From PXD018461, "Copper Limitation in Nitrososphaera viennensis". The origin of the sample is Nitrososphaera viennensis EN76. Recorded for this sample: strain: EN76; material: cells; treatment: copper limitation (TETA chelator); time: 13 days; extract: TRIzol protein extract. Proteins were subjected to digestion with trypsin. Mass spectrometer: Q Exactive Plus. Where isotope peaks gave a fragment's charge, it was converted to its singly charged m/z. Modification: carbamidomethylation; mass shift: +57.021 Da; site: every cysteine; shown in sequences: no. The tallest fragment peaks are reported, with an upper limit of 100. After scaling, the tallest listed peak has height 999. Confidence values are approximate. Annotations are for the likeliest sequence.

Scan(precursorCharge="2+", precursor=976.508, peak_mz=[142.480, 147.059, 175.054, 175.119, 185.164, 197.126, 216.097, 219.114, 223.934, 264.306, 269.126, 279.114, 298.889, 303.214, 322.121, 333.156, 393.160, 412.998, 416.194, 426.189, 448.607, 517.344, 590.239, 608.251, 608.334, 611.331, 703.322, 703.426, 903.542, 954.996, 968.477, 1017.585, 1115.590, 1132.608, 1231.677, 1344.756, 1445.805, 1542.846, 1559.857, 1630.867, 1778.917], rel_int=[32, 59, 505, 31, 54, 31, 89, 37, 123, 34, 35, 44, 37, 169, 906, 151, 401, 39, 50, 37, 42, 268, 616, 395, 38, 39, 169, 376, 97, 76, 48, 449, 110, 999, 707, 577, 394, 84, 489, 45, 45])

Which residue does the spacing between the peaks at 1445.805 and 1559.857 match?
Taking the difference yields 114.052, in agreement with asparagine (N), residue mass 114.043.

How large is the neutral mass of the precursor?
1951.001 Da. Working: subtract the proton mass 1.00728 from the m/z, then multiply by 2.

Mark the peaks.
y2 303.214 | y4 517.344 | y5 703.426 | y7 903.542 | y8 1017.585 | y9 1132.608 | y10 1231.677 | y11 1344.756 | y12 1445.805 | y13 1559.857 | b1 175.054 | b2 322.121 | b3 393.160 | b5 608.251 | y9-NH3 1115.590 | y13-NH3 1542.846 | b5-H2O 590.239 | b6-H2O 703.322 | a1 147.059 | int(NT) 216.097 | int(FA) 219.114 | int(FAN) 333.156

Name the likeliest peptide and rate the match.
- (carb)-MFANTLVDNTVWTLRK (confidence 0.90)

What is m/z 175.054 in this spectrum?
It is b1 at m/z 175.054: the first residue (M), charge 1+.

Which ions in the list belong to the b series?
b1, b2, b3 and b5.

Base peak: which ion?
The peak at m/z 1132.608 belongs to y9, i.e. the last 9 residues (DNTVWTLRK), charge 1+.

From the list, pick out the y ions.
y2, y4, y5, y7, y8, y9, y10, y11, y12 and y13.